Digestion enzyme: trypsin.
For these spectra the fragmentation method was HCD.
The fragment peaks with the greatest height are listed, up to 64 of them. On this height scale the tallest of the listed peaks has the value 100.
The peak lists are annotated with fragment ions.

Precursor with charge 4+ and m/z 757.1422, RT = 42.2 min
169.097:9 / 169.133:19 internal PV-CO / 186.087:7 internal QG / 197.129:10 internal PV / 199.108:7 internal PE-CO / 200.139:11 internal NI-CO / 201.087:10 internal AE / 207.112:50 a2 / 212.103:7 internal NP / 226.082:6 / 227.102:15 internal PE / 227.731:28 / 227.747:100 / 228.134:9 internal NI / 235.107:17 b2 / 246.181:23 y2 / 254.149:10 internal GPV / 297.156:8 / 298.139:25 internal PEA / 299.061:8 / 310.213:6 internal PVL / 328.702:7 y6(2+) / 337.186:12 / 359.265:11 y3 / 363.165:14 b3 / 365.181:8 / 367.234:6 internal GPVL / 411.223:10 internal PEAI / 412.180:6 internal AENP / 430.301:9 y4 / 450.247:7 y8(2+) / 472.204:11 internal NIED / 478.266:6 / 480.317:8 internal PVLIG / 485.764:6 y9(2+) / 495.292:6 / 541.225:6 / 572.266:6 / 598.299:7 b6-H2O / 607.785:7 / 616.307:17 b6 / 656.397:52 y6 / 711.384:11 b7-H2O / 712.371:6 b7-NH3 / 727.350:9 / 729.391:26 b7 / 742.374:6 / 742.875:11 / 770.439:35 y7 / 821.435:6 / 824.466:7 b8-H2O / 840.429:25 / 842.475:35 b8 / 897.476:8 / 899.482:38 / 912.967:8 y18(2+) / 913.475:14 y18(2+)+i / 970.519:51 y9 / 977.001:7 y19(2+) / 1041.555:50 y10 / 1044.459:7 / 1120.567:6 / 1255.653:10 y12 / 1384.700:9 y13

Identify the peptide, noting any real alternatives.
SFQGPVLIGSSQGGVNIEDVAAENPEAIVK (very high)